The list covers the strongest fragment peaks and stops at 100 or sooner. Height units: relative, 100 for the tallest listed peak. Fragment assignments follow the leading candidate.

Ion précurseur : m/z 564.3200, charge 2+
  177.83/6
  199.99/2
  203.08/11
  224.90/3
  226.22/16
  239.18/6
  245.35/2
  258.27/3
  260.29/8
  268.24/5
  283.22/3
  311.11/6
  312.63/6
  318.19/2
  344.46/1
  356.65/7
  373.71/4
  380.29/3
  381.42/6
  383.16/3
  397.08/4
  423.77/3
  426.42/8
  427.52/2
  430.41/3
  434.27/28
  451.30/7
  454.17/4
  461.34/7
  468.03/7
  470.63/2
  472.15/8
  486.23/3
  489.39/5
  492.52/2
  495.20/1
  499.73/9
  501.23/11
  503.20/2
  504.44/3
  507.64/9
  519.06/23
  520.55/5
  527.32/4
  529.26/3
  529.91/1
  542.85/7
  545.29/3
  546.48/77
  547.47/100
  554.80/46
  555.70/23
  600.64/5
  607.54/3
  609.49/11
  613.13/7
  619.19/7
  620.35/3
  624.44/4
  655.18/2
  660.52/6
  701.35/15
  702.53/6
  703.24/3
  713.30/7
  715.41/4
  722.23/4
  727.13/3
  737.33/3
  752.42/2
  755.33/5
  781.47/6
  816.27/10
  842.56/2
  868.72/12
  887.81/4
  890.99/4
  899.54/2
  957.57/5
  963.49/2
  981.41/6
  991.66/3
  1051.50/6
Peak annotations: 260.29 y2 +LK, 660.52 y6, 397.08 b4, 468.03 b5 +A, 755.33 b8 +STV, 981.41 b10 +LL, 499.73 y10-H2O²⁺, 737.33 b8-H2O, 963.49 b10-H2O
Peptide: [-17.0265]-QIDGASTVLLK
Match probability: 98%
Competing matches: none
Modified residues: cyclisation to pyroglutamate on the N-terminus
Monoisotopic mass: 1126.6234 Da
Precursor mass error: +1.8 ppm
Backbone bonds with an ion: 5 of 10
Organism: Serendipita vermifera
Residues the ladder does not order: Q1-G4, S6-V8

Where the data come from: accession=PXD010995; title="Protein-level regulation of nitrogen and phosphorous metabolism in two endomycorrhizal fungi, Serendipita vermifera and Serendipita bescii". In terms of species, the sample is from Serendipita vermifera MAFF 305830. Conditions of this sample: method: 2D LC-MS/MS, LTQ Orbitrap. Cleaved with trypsin. Low-resolution MS/MS; allow 0.5 m/z on fragment masses.